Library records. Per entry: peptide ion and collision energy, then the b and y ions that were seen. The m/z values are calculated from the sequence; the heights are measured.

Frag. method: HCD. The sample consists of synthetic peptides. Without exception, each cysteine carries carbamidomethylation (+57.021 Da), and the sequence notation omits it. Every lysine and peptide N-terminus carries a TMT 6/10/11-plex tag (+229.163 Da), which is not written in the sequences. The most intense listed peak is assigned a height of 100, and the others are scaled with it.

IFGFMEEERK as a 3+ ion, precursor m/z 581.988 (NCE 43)
266.692,21 <y2^2>
331.213,34 <y3^2>
343.254,63 <b1>
376.276,83 <y1>
395.735,12 <y4^2>
490.323,36 <b2>
532.377,5 <y2>
547.344,100 <b3>
599.310,4 <y7^2>
627.821,7 <y8^2>
661.419,8 <y3>
694.413,79 <b4>
701.355,23 <y9^2>
790.462,7 <y4>
825.453,26 <b5>
919.505,5 <y5>
954.496,17 <b6>
1050.545,7 <y6>
1083.538,8 <b7>
1197.614,5 <y7>
1254.635,16 <y8>
1401.703,13 <y9>

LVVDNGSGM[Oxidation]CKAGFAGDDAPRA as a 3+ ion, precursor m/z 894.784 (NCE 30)
343.209,12 <y3>
343.254,25 <b1>
414.246,100 <y4>
442.323,25 <b2>
529.273,44 <y5>
541.391,12 <b3>
656.418,38 <b4>
818.434,6 <b11^2>
853.952,6 <b12^2>
976.448,6 <y10>
1013.967,19 <y18^2>
1077.540,12 <b17^2>
1135.053,31 <b18^2>
1170.572,12 <b19^2>

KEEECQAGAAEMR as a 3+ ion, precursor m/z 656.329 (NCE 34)
175.119,31 <y1>
294.218,5 <b1^2>
306.159,100 <y2>
358.739,16 <b2^2>
423.260,26 <b3^2>
487.782,39 <b4^2>
506.239,3 <y4>
567.797,28 <b5^2>
577.276,4 <y5>
631.826,50 <b6^2>
634.298,35 <y6>
667.345,42 <b7^2>
695.855,55 <b8^2>
705.335,30 <y7>
731.374,65 <b9^2>
766.893,55 <b10^2>
831.414,92 <b11^2>
833.393,15 <y8>
896.934,20 <b12^2>
974.556,3 <b4>
993.424,16 <y9>
1122.467,5 <y10>
1251.509,5 <y11>
1380.552,5 <y12>

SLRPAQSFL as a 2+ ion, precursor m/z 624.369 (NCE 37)
132.102,27 <y1>
279.170,60 <y2>
317.202,31 <b1>
377.742,40 <b5^2>
430.286,35 <b2>
441.772,31 <b6^2>
485.288,100 <b7^2>
558.822,98 <b8^2>
586.387,38 <b3>
662.351,42 <y6>
754.477,10 <b5>
818.452,27 <y7>
882.536,25 <b6>
931.536,38 <y8>
969.568,27 <b7>